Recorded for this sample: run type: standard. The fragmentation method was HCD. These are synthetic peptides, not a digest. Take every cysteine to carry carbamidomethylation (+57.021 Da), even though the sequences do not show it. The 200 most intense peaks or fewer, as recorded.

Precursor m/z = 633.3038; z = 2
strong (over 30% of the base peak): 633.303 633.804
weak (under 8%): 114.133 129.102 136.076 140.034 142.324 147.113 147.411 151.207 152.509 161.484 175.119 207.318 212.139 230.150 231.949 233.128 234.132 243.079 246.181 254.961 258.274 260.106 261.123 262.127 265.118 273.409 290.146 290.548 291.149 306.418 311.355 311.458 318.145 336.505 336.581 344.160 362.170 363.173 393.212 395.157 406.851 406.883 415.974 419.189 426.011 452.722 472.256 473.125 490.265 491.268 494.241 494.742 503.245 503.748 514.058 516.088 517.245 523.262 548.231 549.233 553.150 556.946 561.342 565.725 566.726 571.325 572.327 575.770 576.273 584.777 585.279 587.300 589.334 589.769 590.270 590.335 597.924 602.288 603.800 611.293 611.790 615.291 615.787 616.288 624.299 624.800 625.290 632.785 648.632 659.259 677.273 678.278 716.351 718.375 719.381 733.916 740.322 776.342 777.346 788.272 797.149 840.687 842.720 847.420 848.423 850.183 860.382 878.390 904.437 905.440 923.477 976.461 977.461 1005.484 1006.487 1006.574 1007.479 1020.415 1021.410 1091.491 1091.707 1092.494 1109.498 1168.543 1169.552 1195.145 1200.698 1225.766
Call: PYTKVEEEDR (confidence 0.99)
Mods: none
Calculated mass: 1264.5935 Da
Mass error: -0.4 ppm
Explained intensity: 98%
Observed mass: 1264.593 Da
Order not shown by the fragments: none
Ions assigned:
- y1+, 175.119
- y2+, 290.146
- y3+, 419.189
- y4+, 548.231
- y5+, 677.273
- y6+, 776.342
- y7+, 904.437
- y7++, 452.722
- y8+, 1005.484
- y8++, 503.245
- y9+, 1168.543
- y9++, 584.777
- b2+, 261.123
- b3+, 362.170
- b4+, 490.265
- b5+, 589.334
- b6+, 718.375
- b7+, 847.420
- b8+, 976.461
- b9+, 1091.491
- y5-H2O+, 659.259
- y8-H2O++, 494.241
- y9-H2O++, 575.770
- b3-H2O+, 344.160
- b4-H2O+, 472.256
- b5-H2O+, 571.325
- a2+, 233.128
- a5+, 561.342
- precursor-H2O++, 624.299
- precursor++, 633.303
- internal TK-H2O, 212.139
- internal TK, 230.150
- internal YT, 265.118
- internal YTK, 393.212
- imm Y, 136.076
- a2+ isotope, 234.132
- b2+ isotope, 262.127
- y2+ isotope, 291.149
- b3+ isotope, 363.173
- b4+ isotope, 491.268
- y8-H2O++ isotope, 494.742
- y8++ isotope, 503.748
- y4+ isotope, 549.233
- b5-H2O+ isotope, 572.327
- y9++ isotope, 585.279
- b5+ isotope, 590.335
- precursor-H2O++ isotope, 624.800
- precursor++ isotope, 633.804
- y5+ isotope, 678.278
- b6+ isotope, 719.381
- y6+ isotope, 777.346
- b7+ isotope, 848.423
- y7+ isotope, 905.440
- b8+ isotope, 977.461
- y8+ isotope, 1006.487
- b9+ isotope, 1092.494
- y9+ isotope, 1169.552